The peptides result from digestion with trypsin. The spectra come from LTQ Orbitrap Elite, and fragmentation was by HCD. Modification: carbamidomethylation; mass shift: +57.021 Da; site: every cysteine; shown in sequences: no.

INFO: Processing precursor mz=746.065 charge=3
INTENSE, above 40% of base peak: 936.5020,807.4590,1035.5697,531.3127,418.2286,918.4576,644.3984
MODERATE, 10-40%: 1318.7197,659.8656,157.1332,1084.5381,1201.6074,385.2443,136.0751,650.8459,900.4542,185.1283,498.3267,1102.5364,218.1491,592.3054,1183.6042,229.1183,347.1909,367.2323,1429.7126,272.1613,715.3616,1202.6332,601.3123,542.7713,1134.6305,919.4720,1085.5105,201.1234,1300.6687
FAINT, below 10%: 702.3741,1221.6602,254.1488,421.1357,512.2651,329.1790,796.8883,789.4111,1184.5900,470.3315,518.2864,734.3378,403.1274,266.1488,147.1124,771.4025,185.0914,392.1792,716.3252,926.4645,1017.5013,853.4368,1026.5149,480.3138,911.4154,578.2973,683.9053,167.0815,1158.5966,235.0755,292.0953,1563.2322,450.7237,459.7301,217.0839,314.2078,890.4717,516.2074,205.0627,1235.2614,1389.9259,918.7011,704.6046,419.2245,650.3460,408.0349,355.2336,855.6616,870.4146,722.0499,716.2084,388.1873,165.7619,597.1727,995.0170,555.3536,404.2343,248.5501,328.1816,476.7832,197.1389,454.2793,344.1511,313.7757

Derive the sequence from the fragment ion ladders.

The precursor is at m/z 746.065, its charge is 3+, and its neutral mass is 2235.173 Da.

y-ion ladder, read starting at the C-terminus, from H2O plus a proton (19.018):
y1 147.1124: +128.0946 = K
y2 218.1491: +71.0367 = A
y3 347.1909: +129.0418 = E
y4 418.2286: +71.0377 = A
y5 531.3127: +113.0841 = L/I
y6 644.3984: +113.0857 = L/I
y7 807.4590: +163.0606 = Y
y8 936.5020: +129.0430 = E
y9 1035.5697: +99.0677 = V
y10 1134.6305: +99.0608 = V
y11 1221.6602: +87.0297 = S
y12 1318.7197: +97.0595 = P
Interval from the last y ion to the full peptide (MH+): 917.46 = a gap, left open

We read the b series from the N-terminus, starting from a proton (1.007):
b2 185.1283: +184.1210 = possibly A + L/I (order not shown)
b3 272.1613: +87.0330 = S
b4 385.2443: +113.0830 = L/I
b5 498.3267: +113.0824 = L/I
b6 555.3536: +57.0269 = G
b7 702.3741: +147.0205 = M(+15.99)
b8 789.4111: +87.0370 = S
b9 918.4576: +129.0465 = E
b11 1102.5364: +184.0788 = possibly P + S (order not shown)
b12 1201.6074: +99.0710 = V
b13 1300.6687: +99.0613 = V
b14 1429.7126: +129.0439 = E

What the steps support is [gap 184.1210]SLLGM(+15.99)SEPSVVEYLLAEAK; they leave the rest open. I and L are not distinguished.

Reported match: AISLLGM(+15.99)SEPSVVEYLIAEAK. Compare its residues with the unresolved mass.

The gap of 184.1210 is AI, calculated 184.121.
Peptide mass: 2235.171 Da (calculated).

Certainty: 0.99
Identified fragments:
mz,ion
136.0751,immonium Y
147.1124,y1
157.1332,a2
167.0815,int. PS-18
185.0914,int. PS
185.1283,b2
201.1234,y2-17
205.0627,int. GM(+15.99)
218.1491,y2
229.1183,int. VE
235.0755,int. M(+15.99)S
254.1488,b3-18
272.1613,b3
292.0953,int. GM(+15.99)S
314.2078,int. ISL
329.1790,y3-18
347.1909,y3
367.2323,b4-18
385.2443,b4
392.1792,int. VEY
404.2343,y7^2+
418.2286,y4
421.1357,int. GM(+15.99)SE
470.3315,a5
480.3138,b5-18
498.3267,b5
518.2864,y9^2+
531.3127,y5
555.3536,b6
644.3984,y6
659.8656,y12^2+
702.3741,b7
771.4025,b8-18
789.4111,b8
807.4590,y7
900.4542,b9-18
918.4576,b9
919.4720,y8-17
926.4645,y17^2+
936.5020,y8
1026.5149,y19^2+
1035.5697,y9
1084.5381,b11-18
1102.5364,b11
1134.6305,y10
1183.6042,b12-18
1201.6074,b12
1221.6602,y11
1300.6687,b13
1318.7197,y12
1429.7126,b14